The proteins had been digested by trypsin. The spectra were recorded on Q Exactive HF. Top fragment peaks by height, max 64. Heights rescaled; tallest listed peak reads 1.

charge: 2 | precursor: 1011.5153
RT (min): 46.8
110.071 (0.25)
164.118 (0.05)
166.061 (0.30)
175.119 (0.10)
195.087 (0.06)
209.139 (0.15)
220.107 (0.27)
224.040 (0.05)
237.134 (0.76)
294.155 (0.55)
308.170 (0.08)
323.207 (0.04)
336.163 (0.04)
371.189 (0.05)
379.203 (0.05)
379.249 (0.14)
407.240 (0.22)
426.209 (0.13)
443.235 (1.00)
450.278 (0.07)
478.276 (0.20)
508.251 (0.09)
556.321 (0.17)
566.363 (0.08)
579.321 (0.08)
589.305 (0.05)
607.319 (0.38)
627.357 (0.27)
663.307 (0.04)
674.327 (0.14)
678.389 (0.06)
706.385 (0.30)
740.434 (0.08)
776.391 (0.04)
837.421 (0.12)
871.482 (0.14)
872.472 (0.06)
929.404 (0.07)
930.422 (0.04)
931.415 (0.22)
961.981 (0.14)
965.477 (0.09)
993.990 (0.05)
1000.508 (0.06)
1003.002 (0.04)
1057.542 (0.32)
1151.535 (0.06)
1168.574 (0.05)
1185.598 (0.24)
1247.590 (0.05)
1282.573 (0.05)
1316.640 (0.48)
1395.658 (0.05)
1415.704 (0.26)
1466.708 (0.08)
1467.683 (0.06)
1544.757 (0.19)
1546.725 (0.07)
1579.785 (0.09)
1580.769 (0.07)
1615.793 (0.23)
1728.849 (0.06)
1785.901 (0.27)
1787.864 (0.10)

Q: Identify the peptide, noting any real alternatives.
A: VHGLAEVMQGEMIALPGNR
Estimated confidence: 99%

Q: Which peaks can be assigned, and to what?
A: 110.071 -> immonium H; 175.119 -> y1; 195.087 -> int HG; 209.139 -> a2; 237.134 -> b2; 294.155 -> b3; 308.170 -> int HGL; 371.189 -> int GLAE; 407.240 -> b4; 426.209 -> y4-NH3; 443.235 -> y4; 450.278 -> a5; 478.276 -> b5; 556.321 -> y5; 579.321 -> a6; 589.305 -> b6-H2O; 607.319 -> b6; 627.357 -> y6; 678.389 -> a7; 706.385 -> b7; 740.434 -> y7; 837.421 -> b8; 871.482 -> y8; 961.981 -> y18++; 965.477 -> b9; 1000.508 -> y9; 1003.002 -> parent-NH3++; 1057.542 -> y10; 1151.535 -> b11; 1168.574 -> y11-NH3; 1185.598 -> y11; 1282.573 -> b12; 1316.640 -> y12; 1395.658 -> b13; 1415.704 -> y13; 1466.708 -> b14; 1544.757 -> y14; 1579.785 -> b15; 1615.793 -> y15; 1728.849 -> y16; 1785.901 -> y17

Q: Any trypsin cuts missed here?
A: There are none.

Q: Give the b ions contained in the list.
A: b2, b3, b4, b5, b6, b7, b8, b9, b11, b12, b13, b14 and b15.